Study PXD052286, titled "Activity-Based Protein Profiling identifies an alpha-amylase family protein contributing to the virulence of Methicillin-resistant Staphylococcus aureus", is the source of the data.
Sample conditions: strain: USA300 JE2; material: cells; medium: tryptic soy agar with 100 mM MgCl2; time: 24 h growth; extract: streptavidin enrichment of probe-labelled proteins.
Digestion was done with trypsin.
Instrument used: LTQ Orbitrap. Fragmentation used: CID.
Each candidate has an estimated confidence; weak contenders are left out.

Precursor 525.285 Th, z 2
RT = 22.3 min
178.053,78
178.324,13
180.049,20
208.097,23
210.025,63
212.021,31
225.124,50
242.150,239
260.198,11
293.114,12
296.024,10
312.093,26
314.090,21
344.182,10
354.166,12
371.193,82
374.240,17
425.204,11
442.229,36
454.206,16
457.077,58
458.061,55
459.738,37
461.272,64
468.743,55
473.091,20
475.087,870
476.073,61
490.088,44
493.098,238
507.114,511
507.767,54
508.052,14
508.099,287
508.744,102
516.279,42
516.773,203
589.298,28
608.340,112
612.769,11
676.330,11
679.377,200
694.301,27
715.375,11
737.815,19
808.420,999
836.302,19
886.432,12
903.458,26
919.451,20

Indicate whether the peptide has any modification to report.
No, nothing to report.

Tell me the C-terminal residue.
Lysine [K].

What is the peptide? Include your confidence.
LQEAFSNIK
Probability correct: 99%

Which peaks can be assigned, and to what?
[(260.198, "y2"), (374.240, "y3"), (461.272, "y4"), (608.340, "y5"), (679.377, "y6"), (808.420, "y7"), (468.743, "y8(2+)"), (242.150, "b2"), (371.193, "b3"), (442.229, "b4"), (589.298, "b5"), (676.330, "b6"), (903.458, "b8"), (919.451, "y8-17"), (459.738, "y8-18(2+)"), (225.124, "b2-17"), (354.166, "b3-17"), (425.204, "b4-17"), (886.432, "b8-17"), (516.279, "parent-18(2+)"), (516.773, "parent-17(2+)")]

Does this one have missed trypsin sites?
Missed sites: 0.

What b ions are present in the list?
b2, b3, b4, b5, b6 and b8.